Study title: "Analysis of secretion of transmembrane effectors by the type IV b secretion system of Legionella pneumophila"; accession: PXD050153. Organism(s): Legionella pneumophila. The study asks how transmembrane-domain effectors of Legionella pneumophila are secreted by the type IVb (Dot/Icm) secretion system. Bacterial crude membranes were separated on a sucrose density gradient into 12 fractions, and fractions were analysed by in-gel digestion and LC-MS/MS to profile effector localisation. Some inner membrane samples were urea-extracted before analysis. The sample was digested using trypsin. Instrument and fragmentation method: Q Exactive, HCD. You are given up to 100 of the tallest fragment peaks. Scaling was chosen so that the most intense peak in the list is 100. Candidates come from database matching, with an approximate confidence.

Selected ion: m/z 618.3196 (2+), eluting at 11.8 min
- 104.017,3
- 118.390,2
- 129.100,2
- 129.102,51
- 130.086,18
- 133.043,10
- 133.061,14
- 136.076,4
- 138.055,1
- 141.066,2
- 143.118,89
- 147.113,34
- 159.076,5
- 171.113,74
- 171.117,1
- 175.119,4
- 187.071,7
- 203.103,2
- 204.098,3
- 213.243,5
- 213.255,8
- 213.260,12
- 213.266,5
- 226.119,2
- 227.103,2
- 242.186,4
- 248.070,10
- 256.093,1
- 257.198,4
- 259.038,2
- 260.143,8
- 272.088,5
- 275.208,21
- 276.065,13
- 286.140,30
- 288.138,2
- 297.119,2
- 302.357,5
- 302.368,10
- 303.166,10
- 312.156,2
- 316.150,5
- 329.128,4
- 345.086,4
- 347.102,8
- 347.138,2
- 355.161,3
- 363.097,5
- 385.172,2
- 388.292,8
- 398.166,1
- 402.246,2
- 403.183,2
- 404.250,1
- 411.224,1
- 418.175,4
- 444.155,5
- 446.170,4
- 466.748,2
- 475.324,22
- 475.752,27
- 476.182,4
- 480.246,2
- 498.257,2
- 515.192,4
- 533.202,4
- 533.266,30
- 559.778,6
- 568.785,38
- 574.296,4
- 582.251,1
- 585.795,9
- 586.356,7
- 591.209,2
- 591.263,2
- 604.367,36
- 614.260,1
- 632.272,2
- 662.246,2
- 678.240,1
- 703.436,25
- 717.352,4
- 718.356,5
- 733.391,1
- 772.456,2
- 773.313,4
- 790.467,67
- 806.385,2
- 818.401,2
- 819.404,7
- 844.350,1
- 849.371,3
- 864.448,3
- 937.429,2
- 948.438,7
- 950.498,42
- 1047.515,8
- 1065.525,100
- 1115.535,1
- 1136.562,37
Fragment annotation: 147.113 = y1 | 275.208 = y2 | 388.292 = y3 | 475.324 = y4 | 604.367 = y5 | 703.436 = y6 | 790.467 = y7 | 950.498 = y8 | 475.752 = y8++ | 1065.525 = y9 | 533.266 = y9++ | 1136.562 = y10 | 568.785 = y10++ | 171.113 = b2 | 286.140 = b3 | 446.170 = b4 | 533.202 = b5 | 632.272 = b6 | 129.102 = y1-H2O | 130.086 = y1-NH3 | 257.198 = y2-H2O | 586.356 = y5-H2O | 772.456 = y7-H2O | 466.748 = y8-H2O++ | 1047.515 = y9-H2O | 559.778 = y10-H2O++ | 515.192 = b5-H2O | 614.260 = b6-H2O | 143.118 = a2 | 418.175 = a4 | 159.076 = int(AD-CO) | 187.071 = int(AD) | 242.186 = int(LK) | 248.070 = int(C(cam)S) | 276.065 = int(DC(cam)) | 316.150 = int(SVE) | 329.128 = int(C(cam)SV-H2O) | 345.086 = int(DC(cam)S-H2O) | 347.102 = int(ADC(cam)) | 347.138 = int(C(cam)SV) | 363.097 = int(DC(cam)S) | 403.183 = int(SVES) | 476.182 = int(C(cam)SVE) | 133.043 = imm C(cam)
Matches:
- VADC(cam)SVESLKK | very strong
Mods: carbamidomethylation on C4; Calculated mass: 1234.6227 Da; Mass error: +1.5 ppm; Intensity explained: 81%; Bond coverage: 10 of 10; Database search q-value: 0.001; Observed mass: 1234.625 Da